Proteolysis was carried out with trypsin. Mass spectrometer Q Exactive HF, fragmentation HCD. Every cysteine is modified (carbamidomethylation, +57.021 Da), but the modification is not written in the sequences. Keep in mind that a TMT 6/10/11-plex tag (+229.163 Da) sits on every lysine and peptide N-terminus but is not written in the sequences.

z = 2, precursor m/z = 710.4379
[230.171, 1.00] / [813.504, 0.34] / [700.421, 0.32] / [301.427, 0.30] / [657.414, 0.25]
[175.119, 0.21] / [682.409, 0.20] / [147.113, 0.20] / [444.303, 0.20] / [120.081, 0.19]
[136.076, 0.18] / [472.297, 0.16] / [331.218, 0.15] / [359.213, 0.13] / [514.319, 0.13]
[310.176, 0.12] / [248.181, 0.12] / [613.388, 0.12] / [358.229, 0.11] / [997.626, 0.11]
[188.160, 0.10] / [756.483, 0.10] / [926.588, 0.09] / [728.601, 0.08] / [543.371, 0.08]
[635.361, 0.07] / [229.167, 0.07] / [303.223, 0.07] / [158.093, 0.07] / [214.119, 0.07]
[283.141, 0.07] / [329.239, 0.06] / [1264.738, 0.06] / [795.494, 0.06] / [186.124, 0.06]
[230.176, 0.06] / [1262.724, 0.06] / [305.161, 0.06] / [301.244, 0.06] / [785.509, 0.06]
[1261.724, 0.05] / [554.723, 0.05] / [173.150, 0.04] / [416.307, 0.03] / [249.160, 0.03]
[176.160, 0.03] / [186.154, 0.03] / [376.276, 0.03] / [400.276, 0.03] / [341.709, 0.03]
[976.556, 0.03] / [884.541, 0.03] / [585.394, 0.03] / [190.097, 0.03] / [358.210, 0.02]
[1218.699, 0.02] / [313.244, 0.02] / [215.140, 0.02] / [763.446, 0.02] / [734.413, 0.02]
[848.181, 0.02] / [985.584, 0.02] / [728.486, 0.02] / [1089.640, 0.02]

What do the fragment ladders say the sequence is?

The precursor appears at m/z 710.4379 with charge 2+; its neutral mass is 1418.861 Da.

Take water plus a proton (19.018) as the start and read the y series from the C-terminus:
y1 175.119: +156.101 = R
y ion 763.446: +588.327 = residues left unassigned
y ion 976.556: +213.110 = maybe G + R, or N + V; order not shown
y ion 1089.640: +113.084 = L/I
MH+ exceeds the last y ion by 330.23, corresponding to T with the terminal +229.16

Start at 1.007 (a proton) and follow the b series from the N-terminus:
b1 331.218: +330.211 = T with the terminal +229.16
b2 444.303: +113.085 = L/I
b3 543.371: +99.068 = V
b4 657.414: +114.043 = N
b5 756.483: +99.069 = V
b6 884.541: +128.058 = Q
b7 985.584: +101.043 = T
Beyond the last b ion, up to the whole peptide (MH+, less water): 416.27 = residues left unassigned

Joining the ladders at b 985.584 and y 175.119: 260.17 = residues left unassigned

The steps fix TLVNVQT[260.17]R, where a mass stands for residues that they leave open. I and L are not distinguished.

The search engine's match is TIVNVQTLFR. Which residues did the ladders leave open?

- LF: calculated 260.152, observed 260.17
Its calculated mass is 1418.845 Da, and the precursor gives 1418.861.

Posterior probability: 90%
Marked peaks:
intact tag 230.171
b4 657.414
y1 175.119
b2 444.303
immonium F 120.081
b1 331.218
b5 756.483
b3 543.371
a1 303.223
y1-NH3 158.093
y2-NH3 305.161
a2 416.307
y8 976.556
b6 884.541
y6 763.446
b7 985.584
a5 728.486
y9 1089.640